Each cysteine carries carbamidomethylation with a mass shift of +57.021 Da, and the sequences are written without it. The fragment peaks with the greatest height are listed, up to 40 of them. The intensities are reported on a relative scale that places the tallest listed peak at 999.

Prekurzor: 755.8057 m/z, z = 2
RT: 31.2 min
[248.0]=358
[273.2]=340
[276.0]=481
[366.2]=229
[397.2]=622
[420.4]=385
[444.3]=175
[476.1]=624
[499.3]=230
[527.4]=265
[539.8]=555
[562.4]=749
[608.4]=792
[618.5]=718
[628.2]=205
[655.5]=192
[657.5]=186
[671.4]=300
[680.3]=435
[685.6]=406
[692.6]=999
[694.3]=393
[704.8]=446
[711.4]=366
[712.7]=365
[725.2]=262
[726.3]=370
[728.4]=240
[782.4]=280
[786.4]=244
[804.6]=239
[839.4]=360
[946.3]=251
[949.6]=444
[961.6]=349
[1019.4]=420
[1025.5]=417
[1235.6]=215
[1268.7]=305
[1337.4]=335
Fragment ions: 562.4 y6, 725.2 y7, 782.4 y8, 839.4 y9, 420.4 y9^2, 1235.6 y13, 618.5 y13^2, 276.0 b2, 786.4 b8, 949.6 b9, 527.4 b5-17, 655.5 b6-17, 248.0 a2
ID: DCPNGQGGYSGAGDR 0.90
Chemical formula: C58H87N21O25S | Theoretical neutral mass: 1509.5903 Da | Bonds covered: 5 of 14 | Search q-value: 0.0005 | Precursor neutral mass: 1509.597 Da | Stretches of unproven order: D1-C2, P3-Q6, S10-R15

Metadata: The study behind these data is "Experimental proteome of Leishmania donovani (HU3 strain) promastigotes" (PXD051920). Taxonomy: Leishmania donovani. Sample conditions: strain: HU3; material: promastigote cells; time: mid-logarithmic growth phase; medium: RPMI with 10% fetal bovine serum and hemin. Peptides were generated by digestion with trypsin. The spectra were recorded on LTQ Orbitrap Velos. Low-resolution MS/MS; allow 0.5 m/z on fragment masses.